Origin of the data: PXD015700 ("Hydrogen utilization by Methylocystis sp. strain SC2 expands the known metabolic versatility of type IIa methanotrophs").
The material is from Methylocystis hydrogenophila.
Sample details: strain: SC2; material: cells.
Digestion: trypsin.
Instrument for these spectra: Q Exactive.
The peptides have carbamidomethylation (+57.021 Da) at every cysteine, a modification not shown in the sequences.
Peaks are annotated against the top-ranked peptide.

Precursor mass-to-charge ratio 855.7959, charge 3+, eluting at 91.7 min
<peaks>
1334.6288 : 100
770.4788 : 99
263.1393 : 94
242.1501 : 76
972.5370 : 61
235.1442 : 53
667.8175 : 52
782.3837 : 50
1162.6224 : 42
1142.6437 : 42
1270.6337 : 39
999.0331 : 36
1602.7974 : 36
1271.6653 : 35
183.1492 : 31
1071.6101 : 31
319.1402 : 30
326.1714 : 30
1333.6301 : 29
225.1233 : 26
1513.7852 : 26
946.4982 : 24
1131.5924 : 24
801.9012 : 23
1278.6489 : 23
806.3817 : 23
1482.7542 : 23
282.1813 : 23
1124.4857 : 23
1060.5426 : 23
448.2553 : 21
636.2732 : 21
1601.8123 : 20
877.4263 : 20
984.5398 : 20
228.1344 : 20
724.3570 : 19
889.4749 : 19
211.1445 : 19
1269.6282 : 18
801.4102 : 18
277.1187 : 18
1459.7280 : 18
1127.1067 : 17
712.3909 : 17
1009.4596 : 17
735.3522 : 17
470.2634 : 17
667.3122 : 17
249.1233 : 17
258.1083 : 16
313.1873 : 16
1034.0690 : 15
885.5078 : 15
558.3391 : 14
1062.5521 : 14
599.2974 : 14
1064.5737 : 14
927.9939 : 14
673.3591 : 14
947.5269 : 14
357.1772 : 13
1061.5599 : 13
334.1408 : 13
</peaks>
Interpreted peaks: [(770.4788, "y7"), (885.5078, "y8"), (972.5370, "y9"), (1071.6101, "y10"), (1142.6437, "y11"), (1513.7852, "y14"), (927.9939, "y17^2"), (984.5398, "y18^2"), (1034.0690, "y19^2"), (1127.1067, "y21^2"), (1162.6224, "y22^2"), (242.1501, "b2"), (313.1873, "b3"), (225.1233, "b2-NH3"), (258.1083, "internal AGE"), (357.1772, "internal AGEV")]
Possible sequences:
- LQAGEVLLEVNQEAVSDPADVLKK, very high
Molecular formula: C112H189N29O39
Monoisotopic mass: 2564.3697 Da
Bond coverage: 11 of 23
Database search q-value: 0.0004